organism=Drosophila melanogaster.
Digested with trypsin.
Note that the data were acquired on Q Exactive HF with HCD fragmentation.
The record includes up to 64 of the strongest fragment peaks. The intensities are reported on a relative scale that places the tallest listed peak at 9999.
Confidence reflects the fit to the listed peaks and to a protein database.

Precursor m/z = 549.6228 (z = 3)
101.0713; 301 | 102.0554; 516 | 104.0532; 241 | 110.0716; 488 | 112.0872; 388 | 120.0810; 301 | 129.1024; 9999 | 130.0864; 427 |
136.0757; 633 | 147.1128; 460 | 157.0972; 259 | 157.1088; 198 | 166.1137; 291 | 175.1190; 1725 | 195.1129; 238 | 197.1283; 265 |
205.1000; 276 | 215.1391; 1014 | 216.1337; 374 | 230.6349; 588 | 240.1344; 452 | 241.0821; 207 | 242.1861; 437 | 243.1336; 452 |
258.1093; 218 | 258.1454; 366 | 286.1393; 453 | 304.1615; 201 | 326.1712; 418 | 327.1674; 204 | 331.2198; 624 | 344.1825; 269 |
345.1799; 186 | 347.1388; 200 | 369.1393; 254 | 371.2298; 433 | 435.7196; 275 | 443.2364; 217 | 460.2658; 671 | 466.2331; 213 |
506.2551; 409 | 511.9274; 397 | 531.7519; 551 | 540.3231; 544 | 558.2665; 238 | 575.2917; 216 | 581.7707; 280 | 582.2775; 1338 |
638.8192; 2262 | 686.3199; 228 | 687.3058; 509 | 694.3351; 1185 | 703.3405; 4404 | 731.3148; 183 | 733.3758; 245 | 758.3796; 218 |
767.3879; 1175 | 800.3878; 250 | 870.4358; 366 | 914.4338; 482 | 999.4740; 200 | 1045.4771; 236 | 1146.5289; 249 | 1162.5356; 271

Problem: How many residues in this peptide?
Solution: 13 residues long.

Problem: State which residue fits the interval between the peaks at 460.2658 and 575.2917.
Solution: The difference is 115.0259, which corresponds to aspartate (D), residue mass 115.0269.

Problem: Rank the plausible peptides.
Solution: IKELTMNIEDERR
Probability correct: 99%

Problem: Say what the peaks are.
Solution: y1 = 175.12, y2 = 331.22, y2²⁺ = 166.11, y3 = 460.27, y3²⁺ = 230.63, y4 = 575.29, y7²⁺ = 466.23, y8²⁺ = 531.75, y9²⁺ = 582.28, y10²⁺ = 638.82, y11²⁺ = 703.34, y12²⁺ = 767.39, y12³⁺ = 511.93, b2 = 242.19, b3 = 371.23, y1-H2O = 157.11, y3-NH3 = 443.24, y4-NH3 = 558.27, y5-H2O = 686.32, y5-NH3 = 687.31, y6-NH3 = 800.39, y7-NH3 = 914.43, y8-NH3 = 1045.48, y9-NH3 = 1146.53, y11-H2O²⁺ = 694.34, y12-H2O²⁺ = 758.38, LT-H2O internal = 197.13, LT internal = 215.14, KE-H2O internal = 240.13, EL internal = 243.13, KE internal = 258.15, ELT-H2O internal = 326.17, ELT internal = 344.18, TMN internal = 347.14, E immonium = 102.06, M immonium = 104.05, R-NH3 immonium = 112.09